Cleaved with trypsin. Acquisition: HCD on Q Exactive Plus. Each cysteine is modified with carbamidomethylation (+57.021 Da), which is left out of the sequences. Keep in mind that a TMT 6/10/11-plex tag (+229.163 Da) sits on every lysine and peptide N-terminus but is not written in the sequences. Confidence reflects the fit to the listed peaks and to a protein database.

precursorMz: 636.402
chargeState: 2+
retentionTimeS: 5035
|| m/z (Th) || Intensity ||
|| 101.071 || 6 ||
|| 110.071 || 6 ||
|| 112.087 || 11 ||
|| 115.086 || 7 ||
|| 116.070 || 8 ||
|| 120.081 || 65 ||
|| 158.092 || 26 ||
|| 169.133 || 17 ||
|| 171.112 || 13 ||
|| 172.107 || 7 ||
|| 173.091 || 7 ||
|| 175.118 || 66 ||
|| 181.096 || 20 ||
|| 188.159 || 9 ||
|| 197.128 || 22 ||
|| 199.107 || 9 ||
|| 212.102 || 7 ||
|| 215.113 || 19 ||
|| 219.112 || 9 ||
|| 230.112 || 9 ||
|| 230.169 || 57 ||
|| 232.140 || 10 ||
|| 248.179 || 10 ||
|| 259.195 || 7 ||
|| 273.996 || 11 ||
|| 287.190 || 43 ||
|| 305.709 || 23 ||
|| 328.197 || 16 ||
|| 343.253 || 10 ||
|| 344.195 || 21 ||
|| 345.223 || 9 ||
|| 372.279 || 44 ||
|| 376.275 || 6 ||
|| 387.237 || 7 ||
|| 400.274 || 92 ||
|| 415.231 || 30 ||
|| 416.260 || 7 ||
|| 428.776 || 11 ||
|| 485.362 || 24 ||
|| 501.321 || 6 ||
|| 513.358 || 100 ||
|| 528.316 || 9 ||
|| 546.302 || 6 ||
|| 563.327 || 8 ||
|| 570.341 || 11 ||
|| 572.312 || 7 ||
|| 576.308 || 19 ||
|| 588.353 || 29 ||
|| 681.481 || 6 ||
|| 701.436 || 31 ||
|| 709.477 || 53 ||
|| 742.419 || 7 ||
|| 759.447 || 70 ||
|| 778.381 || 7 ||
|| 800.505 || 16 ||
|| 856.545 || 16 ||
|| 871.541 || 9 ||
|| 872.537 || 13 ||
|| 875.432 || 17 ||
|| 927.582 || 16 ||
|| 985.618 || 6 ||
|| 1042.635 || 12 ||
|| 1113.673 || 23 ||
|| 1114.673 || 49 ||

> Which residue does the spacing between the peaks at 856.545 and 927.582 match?
The distance between the peaks is 71.037, which fits the residue mass of alanine (A), 71.037.

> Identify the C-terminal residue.
Arginine [R].

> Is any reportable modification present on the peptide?
No modifications to list.

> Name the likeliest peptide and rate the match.
GLIPVFALGR, 99%

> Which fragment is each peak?
112.087 → immonium R-NH3
120.081 → immonium F
158.092 → y1-NH3
169.133 → internal PV-CO
171.112 → internal LG
175.118 → y1
197.128 → internal PV
215.113 → y2-NH3
219.112 → internal FA
230.169 → intact tag
232.140 → y2
259.195 → a1
287.190 → b1
328.197 → y3-NH3
344.195 → internal PVF
345.223 → y3
372.279 → a2
400.274 → b2
415.231 → internal PVFA
416.260 → y4
485.362 → a3
513.358 → b3
528.316 → internal PVFAL
546.302 → y5-NH3
563.327 → y5
681.481 → a5
709.477 → b5
742.419 → y7-NH3
759.447 → y7
856.545 → b6
872.537 → y8
927.582 → b7
985.618 → y9